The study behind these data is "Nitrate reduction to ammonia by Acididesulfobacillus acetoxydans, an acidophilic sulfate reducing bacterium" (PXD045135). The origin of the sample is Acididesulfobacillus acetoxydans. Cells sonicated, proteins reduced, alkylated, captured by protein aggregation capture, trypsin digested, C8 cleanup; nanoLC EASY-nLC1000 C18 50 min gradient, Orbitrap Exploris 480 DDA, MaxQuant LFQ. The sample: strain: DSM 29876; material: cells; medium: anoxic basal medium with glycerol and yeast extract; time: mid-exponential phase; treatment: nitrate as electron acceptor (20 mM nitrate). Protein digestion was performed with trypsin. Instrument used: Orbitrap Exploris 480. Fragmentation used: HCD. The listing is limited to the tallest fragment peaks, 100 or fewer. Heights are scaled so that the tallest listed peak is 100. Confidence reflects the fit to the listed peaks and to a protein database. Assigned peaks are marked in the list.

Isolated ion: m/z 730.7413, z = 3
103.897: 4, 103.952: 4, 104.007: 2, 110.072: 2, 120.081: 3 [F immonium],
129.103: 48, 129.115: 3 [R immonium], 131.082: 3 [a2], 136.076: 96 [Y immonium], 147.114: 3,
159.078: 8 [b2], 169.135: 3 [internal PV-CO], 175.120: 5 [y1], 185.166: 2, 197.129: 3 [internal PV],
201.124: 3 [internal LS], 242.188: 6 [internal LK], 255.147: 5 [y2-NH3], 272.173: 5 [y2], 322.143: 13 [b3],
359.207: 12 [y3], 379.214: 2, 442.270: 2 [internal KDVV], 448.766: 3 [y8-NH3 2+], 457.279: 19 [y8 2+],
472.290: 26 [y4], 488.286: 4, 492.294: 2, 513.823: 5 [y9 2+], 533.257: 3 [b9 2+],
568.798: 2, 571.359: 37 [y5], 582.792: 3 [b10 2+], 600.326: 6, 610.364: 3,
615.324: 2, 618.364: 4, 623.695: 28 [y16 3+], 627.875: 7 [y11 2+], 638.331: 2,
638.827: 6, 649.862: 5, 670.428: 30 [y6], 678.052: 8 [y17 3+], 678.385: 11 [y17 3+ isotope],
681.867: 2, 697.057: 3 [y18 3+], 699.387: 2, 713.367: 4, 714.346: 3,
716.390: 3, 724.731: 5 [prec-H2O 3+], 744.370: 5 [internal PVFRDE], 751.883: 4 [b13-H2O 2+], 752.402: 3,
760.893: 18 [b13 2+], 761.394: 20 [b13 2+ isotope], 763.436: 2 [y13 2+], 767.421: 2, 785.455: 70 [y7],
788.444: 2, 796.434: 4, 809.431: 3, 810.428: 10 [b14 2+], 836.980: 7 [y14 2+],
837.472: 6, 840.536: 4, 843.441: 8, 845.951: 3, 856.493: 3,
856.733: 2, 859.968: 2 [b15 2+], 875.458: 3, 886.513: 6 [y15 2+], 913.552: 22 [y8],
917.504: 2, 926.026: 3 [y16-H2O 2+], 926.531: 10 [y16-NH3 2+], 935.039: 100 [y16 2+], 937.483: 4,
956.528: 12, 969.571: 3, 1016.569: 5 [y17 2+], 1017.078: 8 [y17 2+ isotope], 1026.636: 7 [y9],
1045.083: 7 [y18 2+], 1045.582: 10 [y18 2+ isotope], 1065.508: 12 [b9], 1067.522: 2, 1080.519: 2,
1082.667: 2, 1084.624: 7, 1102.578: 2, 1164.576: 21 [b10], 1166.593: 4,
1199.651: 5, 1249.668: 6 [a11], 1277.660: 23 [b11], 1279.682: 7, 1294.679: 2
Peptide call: TGYPVFRDEVLKDVVLSPR (prob. 99%)
Modified residues: none
Elemental formula: C100H160N26O29
Monoisotopic mass: 2189.1845 Da
Protein match: Sulfite reductase (NADPH) (DEACI_4027, A0A8S0WRB9)
Protein positions: 289-307
Precursor neutral mass: 2189.202 Da
Order not fixed by the main ion series: R7-D8